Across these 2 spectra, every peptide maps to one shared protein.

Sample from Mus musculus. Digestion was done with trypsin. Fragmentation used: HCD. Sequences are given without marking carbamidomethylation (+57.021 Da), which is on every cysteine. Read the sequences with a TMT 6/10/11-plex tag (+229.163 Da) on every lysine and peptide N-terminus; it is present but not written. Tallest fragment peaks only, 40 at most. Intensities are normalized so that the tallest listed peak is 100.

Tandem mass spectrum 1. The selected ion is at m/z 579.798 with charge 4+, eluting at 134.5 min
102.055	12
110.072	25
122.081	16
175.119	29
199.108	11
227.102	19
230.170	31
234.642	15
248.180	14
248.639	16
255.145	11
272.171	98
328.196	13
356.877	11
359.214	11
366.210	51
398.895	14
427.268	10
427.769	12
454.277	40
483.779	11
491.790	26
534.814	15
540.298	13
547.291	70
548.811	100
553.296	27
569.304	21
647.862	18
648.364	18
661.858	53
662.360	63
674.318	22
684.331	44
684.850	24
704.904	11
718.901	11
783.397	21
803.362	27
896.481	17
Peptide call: EHKENPELVDDLS[+79.9663]PR (confidence 99%)
Fragment annotation:
102.055	12	Imm-E
110.072	25	Imm-H
122.081	16	none
175.119	29	y1
199.108	11	internal PE-28
227.102	19	internal PE
230.170	31	whole tag
234.642	15	none
248.180	14	none
248.639	16	b2^2
255.145	11	y2-17
272.171	98	y2
328.196	13	b4^3
356.877	11	none
359.214	11	b1
366.210	51	b5^3
398.895	14	none
427.268	10	b3^2
427.769	12	none
454.277	40	y4-98
483.779	11	none
491.790	26	b4^2
534.814	15	none
540.298	13	b5-17^2
547.291	70	none
548.811	100	b5^2
553.296	27	none
569.304	21	y5-98
647.862	18	none
648.364	18	none
661.858	53	b7^2
662.360	63	b7^2 M+1
674.318	22	none
684.331	44	y6-98
684.850	24	none
704.904	11	none
718.901	11	none
783.397	21	y7-98
803.362	27	none
896.481	17	y8-98

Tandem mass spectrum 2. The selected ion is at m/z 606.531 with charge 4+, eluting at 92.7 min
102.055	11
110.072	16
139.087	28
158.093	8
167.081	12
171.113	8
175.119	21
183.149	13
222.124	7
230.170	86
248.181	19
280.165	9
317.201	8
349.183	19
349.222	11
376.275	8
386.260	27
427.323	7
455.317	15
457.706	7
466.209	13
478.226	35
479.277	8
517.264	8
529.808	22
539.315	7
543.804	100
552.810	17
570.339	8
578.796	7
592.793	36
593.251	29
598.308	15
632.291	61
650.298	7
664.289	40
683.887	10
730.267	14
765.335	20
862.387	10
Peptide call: SMS[+79.9663]DPKPLS[+79.9663]PTADESSR (confidence 95%)
Fragment annotation:
102.055	11	Imm-E
110.072	16	none
139.087	28	none
158.093	8	y1-17
167.081	12	none
171.113	8	none
175.119	21	y1
183.149	13	none
222.124	7	none
230.170	86	whole tag
248.181	19	none
280.165	9	none
317.201	8	b1
349.183	19	y3
349.222	11	none
376.275	8	none
386.260	27	none
427.323	7	internal PK-28
455.317	15	internal PK
457.706	7	none
466.209	13	y9-98^2
478.226	35	y4
479.277	8	none
517.264	8	b3-98
529.808	22	none
539.315	7	none
543.804	100	b6-98^2
552.810	17	none
570.339	8	none
578.796	7	none
592.793	36	b6^2
593.251	29	y5
598.308	15	none
632.291	61	b4-98
650.298	7	none
664.289	40	y6
683.887	10	none
730.267	14	b4
765.335	20	y7
862.387	10	y8

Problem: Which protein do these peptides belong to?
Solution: Protein piccolo (Pclo, Q9QYX7).